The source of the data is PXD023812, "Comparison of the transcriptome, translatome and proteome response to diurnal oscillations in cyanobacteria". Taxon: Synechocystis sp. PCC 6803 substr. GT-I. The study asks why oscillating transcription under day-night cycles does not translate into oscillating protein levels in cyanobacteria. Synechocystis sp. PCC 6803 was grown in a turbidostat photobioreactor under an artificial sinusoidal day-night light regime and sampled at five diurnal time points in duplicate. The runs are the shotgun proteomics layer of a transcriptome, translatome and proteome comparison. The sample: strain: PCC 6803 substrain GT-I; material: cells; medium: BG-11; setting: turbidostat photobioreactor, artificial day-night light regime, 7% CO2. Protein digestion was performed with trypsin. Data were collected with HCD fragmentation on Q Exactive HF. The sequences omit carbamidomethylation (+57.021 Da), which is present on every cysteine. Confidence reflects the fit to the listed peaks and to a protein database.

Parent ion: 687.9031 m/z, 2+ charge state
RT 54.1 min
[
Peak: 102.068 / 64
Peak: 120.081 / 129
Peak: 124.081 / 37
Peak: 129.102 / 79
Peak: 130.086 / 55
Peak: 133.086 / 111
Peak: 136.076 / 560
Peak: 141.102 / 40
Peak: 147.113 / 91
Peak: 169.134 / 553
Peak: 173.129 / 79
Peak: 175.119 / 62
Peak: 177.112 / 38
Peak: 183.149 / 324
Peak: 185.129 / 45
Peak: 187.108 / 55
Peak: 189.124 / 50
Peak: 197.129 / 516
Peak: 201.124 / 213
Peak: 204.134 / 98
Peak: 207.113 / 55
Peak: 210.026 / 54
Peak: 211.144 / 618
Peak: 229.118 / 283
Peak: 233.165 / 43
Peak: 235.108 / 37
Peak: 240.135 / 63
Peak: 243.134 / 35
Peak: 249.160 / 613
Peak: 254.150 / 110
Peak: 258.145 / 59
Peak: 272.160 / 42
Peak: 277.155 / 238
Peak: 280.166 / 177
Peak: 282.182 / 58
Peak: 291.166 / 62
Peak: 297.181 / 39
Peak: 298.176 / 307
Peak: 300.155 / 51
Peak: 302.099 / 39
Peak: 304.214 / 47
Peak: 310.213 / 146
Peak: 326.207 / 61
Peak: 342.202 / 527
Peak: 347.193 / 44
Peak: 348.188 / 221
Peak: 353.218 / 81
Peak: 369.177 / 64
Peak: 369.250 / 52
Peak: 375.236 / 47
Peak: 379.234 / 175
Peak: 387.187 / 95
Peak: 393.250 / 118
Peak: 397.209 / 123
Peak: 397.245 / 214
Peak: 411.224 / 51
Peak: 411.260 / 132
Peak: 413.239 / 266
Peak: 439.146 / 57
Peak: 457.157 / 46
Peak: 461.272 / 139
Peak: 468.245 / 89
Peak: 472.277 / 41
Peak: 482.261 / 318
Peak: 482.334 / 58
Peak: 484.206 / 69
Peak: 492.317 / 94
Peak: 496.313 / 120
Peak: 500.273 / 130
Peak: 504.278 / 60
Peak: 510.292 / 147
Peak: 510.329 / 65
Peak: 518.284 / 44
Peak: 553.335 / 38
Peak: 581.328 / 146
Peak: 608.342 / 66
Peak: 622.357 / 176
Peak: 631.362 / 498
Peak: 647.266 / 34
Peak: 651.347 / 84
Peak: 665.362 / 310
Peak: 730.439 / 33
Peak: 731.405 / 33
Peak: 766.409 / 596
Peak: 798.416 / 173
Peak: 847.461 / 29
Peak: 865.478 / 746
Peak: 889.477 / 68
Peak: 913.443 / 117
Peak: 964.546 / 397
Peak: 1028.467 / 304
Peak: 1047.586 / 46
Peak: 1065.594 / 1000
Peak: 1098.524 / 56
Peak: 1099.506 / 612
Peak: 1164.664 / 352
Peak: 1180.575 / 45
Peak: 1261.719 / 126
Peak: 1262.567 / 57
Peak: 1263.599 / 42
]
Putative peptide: IPVTVVTGFLGSGK
Estimated confidence: 99%
Mods: none | Elemental formula: C64H107N15O18 | Monoisotopic mass: 1373.7919 Da | Error: -0.1 ppm | Share of listed intensity explained: 56% | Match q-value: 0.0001 | Protein's organism: Synechocystis sp.
Fragment ions:
147.113,y1
204.134,y2
291.166,y3
348.188,y4
461.272,y5
608.342,y6
665.362,y7
766.409,y8
865.478,y9
964.546,y10
1065.594,y11
1164.664,y12
1261.719,y13
631.362,y13++
211.144,b2
310.213,b3
411.260,b4
510.329,b5
129.102,y1-H2O
130.086,y1-NH3
187.108,y2-NH3
847.461,y9-H2O
1047.586,y11-H2O
622.357,y13-H2O++
393.250,b4-H2O
492.317,b5-H2O
183.149,a2
482.334,a5
169.134,int PV-CO
173.129,int VT-CO
197.129,int PV
201.124,int VT
240.135,int VTG-H2O
258.145,int VTG
280.166,int PVT-H2O
298.176,int PVT
397.245,int PVTV
496.313,int PVTVV
120.081,imm(F)